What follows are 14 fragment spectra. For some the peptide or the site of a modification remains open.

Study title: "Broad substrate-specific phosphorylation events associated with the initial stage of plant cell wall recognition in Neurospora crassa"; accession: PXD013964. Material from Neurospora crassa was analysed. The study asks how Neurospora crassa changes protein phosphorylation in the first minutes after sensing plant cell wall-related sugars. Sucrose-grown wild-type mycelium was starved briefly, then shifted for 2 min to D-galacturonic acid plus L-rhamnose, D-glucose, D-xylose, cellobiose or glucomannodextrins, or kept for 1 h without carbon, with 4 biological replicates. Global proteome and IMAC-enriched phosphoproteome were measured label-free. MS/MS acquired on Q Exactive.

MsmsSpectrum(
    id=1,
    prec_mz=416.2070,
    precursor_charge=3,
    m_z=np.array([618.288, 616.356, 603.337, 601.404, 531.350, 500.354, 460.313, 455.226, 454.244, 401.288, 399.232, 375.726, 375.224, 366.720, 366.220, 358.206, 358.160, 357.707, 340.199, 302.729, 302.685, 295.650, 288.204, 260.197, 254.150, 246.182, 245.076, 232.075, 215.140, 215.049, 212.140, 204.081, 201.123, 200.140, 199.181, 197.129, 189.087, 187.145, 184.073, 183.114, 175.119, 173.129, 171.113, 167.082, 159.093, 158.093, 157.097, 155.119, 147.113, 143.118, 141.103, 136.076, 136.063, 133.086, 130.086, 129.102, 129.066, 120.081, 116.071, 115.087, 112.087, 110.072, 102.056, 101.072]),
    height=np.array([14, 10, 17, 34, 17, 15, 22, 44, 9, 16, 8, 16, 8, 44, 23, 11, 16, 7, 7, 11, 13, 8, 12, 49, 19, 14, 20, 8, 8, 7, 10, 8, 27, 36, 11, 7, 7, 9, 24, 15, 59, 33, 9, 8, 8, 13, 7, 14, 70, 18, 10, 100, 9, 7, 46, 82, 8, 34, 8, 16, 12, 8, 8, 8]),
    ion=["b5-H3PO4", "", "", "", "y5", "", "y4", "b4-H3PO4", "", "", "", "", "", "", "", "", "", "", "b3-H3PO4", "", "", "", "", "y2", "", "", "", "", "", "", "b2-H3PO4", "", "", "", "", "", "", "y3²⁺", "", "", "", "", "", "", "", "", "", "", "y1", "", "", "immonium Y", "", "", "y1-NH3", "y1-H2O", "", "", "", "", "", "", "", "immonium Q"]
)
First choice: T[Phospho]KQDYASILK
Certainty: confident

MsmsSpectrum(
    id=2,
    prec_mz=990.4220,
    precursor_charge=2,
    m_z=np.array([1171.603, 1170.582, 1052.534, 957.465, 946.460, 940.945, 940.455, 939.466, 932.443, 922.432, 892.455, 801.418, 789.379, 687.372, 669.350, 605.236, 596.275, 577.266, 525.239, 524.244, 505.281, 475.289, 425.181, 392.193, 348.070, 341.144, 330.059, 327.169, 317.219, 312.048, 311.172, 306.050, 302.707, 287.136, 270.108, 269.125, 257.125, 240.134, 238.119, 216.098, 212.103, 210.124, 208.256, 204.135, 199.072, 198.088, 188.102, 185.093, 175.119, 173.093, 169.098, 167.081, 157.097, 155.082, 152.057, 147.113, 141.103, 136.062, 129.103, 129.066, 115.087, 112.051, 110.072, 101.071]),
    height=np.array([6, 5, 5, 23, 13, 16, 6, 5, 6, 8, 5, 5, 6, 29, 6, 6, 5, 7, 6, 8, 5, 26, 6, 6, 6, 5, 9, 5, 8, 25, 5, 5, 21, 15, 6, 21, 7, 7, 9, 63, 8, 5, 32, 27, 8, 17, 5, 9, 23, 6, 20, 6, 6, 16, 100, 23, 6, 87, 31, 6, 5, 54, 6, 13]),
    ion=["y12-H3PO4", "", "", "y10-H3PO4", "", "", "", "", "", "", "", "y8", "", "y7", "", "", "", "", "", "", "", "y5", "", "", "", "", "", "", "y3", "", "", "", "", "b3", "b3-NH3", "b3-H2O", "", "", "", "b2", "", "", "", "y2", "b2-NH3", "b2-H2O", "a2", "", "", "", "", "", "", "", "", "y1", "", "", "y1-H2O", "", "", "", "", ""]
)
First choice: NTASS[Phospho]VATLS[Phospho]SNPDGTLGK
Certainty: unlikely
Not ruled out: NTASS[Phospho]VATLSS[Phospho]NPDGTLGK [unlikely]; NTAS[Phospho]SVATLS[Phospho]SNPDGTLGK [unlikely]; NTAS[Phospho]SVATLSS[Phospho]NPDGTLGK [unlikely]
Too few site-determining ions to place the modification firmly.

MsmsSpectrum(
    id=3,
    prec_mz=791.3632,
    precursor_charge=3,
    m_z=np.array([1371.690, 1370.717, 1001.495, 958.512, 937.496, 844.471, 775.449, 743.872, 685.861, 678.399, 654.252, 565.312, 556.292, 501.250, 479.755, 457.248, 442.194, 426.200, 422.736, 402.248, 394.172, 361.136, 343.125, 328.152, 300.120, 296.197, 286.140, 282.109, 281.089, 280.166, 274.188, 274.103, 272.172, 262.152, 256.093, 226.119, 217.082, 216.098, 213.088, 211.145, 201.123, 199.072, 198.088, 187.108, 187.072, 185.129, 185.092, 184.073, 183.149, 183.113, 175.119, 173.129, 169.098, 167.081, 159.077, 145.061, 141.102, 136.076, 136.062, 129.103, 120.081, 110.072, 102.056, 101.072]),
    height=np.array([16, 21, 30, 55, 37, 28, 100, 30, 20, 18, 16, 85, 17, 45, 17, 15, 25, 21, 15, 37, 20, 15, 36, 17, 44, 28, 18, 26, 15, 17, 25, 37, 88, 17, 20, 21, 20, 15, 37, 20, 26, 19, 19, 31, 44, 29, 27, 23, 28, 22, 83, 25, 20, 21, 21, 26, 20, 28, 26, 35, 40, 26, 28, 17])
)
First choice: no peptide assigned

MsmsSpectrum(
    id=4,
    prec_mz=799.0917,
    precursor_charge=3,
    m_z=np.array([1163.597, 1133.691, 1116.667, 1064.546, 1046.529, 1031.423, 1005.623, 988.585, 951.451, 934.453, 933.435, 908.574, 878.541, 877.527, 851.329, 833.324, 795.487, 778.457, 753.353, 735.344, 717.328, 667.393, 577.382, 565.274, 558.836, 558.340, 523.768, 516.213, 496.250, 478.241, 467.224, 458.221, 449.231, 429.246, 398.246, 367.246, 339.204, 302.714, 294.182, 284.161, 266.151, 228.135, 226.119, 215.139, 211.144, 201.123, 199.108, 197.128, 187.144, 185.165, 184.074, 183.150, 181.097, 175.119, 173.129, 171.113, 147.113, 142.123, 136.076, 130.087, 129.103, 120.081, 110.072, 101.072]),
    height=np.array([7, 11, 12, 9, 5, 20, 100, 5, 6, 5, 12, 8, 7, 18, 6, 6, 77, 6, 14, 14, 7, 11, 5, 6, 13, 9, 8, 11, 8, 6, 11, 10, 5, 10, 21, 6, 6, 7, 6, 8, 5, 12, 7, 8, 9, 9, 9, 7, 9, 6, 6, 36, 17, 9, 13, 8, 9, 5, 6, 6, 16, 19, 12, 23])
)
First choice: none found

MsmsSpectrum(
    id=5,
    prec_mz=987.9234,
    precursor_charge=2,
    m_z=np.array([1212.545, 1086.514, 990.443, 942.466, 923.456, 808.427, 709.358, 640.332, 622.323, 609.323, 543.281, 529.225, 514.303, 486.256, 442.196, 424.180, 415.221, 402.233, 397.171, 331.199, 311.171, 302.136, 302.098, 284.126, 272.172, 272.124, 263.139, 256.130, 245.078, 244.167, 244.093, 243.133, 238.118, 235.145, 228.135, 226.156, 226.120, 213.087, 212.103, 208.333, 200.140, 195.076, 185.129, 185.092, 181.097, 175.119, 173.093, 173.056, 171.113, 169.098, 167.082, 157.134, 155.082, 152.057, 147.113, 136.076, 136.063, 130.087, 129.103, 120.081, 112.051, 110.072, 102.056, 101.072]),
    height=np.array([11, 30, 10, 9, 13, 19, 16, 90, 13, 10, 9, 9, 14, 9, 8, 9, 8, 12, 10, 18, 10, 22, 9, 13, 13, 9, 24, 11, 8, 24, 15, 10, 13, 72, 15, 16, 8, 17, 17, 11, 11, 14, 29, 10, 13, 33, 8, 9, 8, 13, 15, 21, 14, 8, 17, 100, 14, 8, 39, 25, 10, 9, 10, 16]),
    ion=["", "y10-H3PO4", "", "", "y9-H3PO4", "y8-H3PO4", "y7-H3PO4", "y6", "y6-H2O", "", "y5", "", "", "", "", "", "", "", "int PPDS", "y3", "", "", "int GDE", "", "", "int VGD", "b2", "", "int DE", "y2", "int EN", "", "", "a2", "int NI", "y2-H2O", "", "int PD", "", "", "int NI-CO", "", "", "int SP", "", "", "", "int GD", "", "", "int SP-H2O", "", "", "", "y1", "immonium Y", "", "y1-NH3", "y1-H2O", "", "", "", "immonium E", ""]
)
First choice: YVGDENIYDVS[Phospho]PPDSPK
Certainty: confident

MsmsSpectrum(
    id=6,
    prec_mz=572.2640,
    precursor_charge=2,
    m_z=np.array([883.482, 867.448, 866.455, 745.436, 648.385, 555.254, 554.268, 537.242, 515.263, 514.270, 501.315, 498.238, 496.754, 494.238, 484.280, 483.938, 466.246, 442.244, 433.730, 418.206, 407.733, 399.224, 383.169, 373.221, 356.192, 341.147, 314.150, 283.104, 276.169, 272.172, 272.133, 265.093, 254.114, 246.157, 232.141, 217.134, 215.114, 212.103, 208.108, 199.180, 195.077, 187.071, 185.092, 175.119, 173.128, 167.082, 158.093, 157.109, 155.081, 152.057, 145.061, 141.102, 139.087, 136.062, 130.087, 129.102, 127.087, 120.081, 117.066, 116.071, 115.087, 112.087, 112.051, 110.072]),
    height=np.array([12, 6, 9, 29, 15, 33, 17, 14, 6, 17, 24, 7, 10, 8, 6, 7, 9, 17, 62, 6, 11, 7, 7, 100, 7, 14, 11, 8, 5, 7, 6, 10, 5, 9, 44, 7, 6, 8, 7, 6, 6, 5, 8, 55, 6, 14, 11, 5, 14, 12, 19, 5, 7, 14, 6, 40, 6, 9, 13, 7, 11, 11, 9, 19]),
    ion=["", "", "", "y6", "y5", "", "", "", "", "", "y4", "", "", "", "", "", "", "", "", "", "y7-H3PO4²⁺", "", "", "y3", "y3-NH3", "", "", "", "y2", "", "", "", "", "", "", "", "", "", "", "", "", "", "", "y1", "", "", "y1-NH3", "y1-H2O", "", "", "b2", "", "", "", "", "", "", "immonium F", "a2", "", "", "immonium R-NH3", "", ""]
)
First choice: GSSS[Phospho]PFKPTR
Certainty: probable
Not ruled out: GSS[Phospho]SPFKPTR [unlikely]
Too few site-determining ions to place the modification firmly.

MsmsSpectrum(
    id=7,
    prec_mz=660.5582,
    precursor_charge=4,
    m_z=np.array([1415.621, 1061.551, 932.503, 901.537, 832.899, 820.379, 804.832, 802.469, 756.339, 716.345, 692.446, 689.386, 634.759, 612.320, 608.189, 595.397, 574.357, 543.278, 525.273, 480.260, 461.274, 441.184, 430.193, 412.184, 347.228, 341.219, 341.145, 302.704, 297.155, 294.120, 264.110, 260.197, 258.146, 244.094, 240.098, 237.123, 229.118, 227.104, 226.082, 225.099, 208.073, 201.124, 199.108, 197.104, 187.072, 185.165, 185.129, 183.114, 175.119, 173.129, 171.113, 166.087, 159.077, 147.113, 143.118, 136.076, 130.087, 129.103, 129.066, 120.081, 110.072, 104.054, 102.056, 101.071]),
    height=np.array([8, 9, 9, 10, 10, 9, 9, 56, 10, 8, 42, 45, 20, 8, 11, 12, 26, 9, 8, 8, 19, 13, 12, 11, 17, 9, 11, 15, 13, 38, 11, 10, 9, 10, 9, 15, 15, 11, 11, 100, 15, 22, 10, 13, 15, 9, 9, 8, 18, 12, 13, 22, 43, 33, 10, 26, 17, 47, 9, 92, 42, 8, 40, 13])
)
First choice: unidentified

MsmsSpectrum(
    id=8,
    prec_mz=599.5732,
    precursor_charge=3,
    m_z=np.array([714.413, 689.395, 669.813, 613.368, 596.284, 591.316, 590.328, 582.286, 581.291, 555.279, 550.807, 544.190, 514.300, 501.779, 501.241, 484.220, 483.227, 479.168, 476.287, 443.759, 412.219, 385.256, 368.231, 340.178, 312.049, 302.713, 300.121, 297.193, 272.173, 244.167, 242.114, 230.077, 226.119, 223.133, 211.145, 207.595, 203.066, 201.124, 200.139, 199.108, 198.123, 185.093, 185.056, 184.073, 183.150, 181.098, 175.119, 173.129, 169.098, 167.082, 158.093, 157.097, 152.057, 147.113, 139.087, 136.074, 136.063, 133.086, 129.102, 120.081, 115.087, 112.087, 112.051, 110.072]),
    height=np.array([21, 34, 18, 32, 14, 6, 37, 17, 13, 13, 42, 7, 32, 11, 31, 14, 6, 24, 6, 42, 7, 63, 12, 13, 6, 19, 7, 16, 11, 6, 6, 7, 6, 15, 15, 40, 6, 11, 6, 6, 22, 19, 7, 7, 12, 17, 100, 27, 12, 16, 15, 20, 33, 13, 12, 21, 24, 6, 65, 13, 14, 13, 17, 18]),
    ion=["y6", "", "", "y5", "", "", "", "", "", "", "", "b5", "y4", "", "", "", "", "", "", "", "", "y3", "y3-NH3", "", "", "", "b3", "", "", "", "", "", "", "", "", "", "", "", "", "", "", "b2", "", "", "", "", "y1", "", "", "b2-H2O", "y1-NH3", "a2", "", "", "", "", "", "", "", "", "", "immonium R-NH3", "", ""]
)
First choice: PSDEDC[Carbamidomethyl]DS[Phospho]PTVEPLR
Certainty: confident

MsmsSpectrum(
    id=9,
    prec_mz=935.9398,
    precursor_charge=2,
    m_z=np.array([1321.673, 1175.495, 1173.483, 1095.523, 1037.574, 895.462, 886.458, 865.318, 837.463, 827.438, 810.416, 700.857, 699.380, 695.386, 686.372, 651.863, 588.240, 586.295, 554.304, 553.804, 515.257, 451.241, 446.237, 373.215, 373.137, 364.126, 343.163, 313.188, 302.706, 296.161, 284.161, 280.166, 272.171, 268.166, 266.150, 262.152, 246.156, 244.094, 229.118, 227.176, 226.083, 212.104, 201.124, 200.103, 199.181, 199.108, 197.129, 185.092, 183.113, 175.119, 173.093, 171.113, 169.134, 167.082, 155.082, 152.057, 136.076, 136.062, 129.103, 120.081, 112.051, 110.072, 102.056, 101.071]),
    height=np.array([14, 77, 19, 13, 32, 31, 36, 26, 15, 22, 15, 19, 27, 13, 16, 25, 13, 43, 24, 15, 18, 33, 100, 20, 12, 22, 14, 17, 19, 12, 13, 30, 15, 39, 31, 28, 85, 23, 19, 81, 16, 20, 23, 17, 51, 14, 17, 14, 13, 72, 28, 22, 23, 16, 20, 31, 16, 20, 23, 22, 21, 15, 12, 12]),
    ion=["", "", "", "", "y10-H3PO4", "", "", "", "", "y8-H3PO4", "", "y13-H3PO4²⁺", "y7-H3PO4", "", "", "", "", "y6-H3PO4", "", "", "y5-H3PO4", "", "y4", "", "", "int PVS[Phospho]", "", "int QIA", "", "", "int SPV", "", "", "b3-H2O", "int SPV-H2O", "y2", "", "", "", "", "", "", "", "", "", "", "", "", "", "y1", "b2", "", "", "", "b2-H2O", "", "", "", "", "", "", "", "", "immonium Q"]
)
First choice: ATLSPVS[Phospho]PIQIAS[Phospho]PSSR
Certainty: probable
Not ruled out: ATLS[Phospho]PVSPIQIAS[Phospho]PSSR [unlikely]
Too few site-determining ions to place the modification firmly.

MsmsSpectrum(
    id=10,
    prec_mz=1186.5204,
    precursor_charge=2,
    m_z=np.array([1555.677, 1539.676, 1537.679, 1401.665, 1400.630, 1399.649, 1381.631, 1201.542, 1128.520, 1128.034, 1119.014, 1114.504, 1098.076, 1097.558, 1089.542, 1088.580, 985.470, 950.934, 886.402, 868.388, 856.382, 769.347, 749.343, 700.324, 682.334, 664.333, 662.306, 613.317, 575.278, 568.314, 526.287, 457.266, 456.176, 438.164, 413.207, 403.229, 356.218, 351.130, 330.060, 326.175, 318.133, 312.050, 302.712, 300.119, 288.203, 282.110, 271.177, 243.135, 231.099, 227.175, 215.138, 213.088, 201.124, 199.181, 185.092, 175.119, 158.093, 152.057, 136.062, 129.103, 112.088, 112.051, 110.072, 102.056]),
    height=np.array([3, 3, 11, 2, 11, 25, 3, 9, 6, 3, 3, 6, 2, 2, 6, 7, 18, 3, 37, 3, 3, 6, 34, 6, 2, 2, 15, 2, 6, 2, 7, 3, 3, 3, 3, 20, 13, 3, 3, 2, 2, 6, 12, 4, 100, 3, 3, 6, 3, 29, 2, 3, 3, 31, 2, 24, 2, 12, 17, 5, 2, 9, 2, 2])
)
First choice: no peptide assigned

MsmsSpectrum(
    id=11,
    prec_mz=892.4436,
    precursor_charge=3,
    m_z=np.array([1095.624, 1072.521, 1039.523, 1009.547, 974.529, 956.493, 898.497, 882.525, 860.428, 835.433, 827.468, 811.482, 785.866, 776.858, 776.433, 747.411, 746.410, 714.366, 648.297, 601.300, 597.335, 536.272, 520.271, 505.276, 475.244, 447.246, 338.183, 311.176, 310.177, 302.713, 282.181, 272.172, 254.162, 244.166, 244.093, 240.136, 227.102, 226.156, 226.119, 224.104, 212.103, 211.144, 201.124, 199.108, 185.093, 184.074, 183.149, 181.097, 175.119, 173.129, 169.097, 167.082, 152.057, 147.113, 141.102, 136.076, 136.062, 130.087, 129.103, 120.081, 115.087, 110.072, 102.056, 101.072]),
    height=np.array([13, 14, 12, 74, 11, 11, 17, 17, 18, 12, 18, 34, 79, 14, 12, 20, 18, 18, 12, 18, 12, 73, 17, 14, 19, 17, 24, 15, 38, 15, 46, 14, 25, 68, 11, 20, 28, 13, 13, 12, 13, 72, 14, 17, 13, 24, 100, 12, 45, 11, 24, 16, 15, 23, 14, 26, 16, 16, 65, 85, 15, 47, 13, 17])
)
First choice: unknown

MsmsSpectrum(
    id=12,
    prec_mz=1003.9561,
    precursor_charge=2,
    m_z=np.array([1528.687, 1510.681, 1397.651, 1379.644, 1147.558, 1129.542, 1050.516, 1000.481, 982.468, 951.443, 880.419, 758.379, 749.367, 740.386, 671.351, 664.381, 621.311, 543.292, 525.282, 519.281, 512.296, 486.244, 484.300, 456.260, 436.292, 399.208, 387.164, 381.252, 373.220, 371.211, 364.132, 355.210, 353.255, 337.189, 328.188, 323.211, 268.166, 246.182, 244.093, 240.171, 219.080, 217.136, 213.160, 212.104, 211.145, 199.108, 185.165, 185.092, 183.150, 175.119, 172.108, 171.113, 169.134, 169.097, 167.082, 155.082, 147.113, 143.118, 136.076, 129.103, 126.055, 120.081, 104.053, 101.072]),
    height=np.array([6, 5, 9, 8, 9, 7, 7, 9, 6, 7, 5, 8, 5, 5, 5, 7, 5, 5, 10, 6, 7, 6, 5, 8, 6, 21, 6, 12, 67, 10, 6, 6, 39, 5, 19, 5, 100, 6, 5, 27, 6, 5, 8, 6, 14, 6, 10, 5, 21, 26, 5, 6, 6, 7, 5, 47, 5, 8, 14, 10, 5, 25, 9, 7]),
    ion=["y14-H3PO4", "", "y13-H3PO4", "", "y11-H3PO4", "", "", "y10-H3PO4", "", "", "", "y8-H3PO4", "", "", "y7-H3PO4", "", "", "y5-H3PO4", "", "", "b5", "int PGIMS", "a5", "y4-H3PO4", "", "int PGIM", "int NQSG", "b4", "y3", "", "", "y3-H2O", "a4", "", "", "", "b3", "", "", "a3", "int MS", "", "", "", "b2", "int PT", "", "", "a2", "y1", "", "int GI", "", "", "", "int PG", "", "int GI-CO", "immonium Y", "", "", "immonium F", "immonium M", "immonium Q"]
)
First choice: LPGIMSYFNQSGAST[Phospho]PTR
Certainty: probable
Not ruled out: LPGIMSYFNQSGAS[Phospho]TPTR [unlikely]
Too few site-determining ions to place the modification firmly.

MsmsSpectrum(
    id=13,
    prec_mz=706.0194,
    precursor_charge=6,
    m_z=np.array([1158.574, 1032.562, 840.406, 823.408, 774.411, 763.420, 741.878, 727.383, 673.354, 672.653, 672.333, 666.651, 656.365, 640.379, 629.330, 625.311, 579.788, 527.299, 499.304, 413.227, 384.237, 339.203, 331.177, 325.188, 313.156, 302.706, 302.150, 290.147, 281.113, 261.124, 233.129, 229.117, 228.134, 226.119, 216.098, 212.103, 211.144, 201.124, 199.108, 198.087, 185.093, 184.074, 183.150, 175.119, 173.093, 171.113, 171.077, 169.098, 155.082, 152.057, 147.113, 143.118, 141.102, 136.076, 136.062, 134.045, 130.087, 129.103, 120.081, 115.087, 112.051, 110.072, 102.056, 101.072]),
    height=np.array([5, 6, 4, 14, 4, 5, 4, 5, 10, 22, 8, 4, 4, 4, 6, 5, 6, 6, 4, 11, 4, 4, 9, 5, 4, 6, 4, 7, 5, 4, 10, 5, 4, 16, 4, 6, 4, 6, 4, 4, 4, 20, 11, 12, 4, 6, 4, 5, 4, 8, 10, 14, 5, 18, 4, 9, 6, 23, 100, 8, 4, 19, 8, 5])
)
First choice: unknown

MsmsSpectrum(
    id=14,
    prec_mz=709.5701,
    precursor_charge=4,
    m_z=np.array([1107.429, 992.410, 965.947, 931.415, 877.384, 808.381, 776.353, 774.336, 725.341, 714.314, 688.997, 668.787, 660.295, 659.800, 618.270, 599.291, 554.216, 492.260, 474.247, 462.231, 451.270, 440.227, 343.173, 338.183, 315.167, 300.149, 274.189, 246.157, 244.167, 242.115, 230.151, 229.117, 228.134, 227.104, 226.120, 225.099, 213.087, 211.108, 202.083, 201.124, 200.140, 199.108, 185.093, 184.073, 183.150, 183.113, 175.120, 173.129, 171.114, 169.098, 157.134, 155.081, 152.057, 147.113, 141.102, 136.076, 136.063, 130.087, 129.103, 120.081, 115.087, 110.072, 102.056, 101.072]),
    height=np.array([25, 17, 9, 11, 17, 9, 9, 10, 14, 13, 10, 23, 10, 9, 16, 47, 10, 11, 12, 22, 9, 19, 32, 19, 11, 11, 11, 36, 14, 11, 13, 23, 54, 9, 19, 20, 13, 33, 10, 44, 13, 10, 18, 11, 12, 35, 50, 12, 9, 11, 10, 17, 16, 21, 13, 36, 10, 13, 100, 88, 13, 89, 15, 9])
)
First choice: unassigned